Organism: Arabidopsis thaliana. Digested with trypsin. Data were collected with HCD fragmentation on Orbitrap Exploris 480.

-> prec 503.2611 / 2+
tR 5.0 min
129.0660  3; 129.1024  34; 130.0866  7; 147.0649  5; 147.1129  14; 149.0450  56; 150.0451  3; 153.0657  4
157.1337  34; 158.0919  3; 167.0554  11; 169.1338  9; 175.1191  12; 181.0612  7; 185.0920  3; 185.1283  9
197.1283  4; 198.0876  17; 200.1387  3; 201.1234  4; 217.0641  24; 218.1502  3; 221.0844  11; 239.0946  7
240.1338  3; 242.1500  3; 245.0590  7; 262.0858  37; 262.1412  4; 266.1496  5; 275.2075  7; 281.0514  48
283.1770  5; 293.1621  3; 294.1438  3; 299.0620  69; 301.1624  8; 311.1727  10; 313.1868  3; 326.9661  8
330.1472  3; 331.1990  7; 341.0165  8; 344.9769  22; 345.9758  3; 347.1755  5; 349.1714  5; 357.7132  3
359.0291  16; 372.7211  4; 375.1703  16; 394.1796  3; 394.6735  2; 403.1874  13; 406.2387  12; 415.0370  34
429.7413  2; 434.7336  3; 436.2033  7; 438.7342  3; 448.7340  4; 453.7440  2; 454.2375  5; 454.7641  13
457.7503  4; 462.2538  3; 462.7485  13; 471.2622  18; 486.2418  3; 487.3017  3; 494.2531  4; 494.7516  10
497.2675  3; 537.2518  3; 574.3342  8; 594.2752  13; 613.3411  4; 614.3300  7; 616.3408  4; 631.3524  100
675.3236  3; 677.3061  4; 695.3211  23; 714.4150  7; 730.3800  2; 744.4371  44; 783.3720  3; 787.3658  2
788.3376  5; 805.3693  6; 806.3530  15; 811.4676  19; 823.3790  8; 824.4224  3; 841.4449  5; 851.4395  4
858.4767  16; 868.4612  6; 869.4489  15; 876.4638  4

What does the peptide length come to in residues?
9 amino acid residues.

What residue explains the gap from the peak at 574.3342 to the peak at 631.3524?
The distance between the peaks is 57.0182, which fits the residue mass of glycine (G), 57.0215.

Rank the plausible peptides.
M[Oxidation]NIGSRPSK
Chance of being right: 0.99
Other candidates: none close

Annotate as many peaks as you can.
mz,ion
631.35,y6
744.44,y7
262.09,b2
129.10,y1-H2O
471.26,precursor-CH4SO²⁺
198.09,b2-CH4SO
858.48,y8
375.17,b3
147.11,y1
311.17,b3-CH4SO
494.75,precursor-NH3²⁺
574.33,y5
301.16,int. GSR
130.09,y1-NH3
331.20,y3
245.06,b2-NH3
614.33,y6-NH3
347.18,a3
841.44,y8-NH3
494.25,precursor-H2O²⁺
613.34,y6-H2O
372.72,y7²⁺
487.30,y4
313.19,y3-H2O
675.32,b6
429.74,y8²⁺

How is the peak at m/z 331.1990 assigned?
mz=331.1990; ion=y3; description=the last 3 residues (PSK), charge 1+